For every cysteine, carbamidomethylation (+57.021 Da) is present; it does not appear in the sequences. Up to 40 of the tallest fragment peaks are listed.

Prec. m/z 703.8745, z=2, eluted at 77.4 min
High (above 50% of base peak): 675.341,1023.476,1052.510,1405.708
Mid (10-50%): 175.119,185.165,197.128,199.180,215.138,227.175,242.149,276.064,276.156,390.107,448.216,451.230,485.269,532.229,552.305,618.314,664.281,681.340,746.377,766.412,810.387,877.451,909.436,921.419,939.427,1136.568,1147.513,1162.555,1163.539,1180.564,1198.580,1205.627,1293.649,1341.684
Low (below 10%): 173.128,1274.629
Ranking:
* ILQLEEEYIEK (prob. 99%)
PTMs: none; Mass error: +0.3 ppm; Explained intensity: 34%; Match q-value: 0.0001; Measured neutral mass: 1405.734 Da; Stretches of unproven order: Y8-I9, E10-K11
Fragment matches: a2 = 199.180, b2 = 227.175, y2 = 276.156, y4 = 552.305, y5 = 681.340, y6 = 810.387, y7-H2O = 921.419, y7 = 939.427, y8 = 1052.510, y9-H2O = 1162.555, y9-NH3 = 1163.539, y9 = 1180.564, y10 = 1293.649
Likely interfering peptide: CDNMWQHINYAGAVTGDR [z=3] - y1 = 175.119, b2 = 276.064, b3 = 390.107, y4 = 448.216, y6 = 618.314, y7 = 675.341, y8 = 746.377, y9 = 909.436, y10 = 1023.476, y11 = 1136.568

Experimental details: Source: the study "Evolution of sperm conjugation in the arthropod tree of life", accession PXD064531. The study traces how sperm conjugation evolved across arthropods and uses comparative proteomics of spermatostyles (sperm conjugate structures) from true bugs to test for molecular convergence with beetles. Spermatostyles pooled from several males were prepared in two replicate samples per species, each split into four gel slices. The sample: organism: Cuerna striata; material: spermatostyles (pooled from several males); extract: SDS-PAGE gel slice, in-gel tryptic digest; fraction: gel slice 3. Digestion was done with trypsin. Data were collected on Orbitrap Fusion Lumos.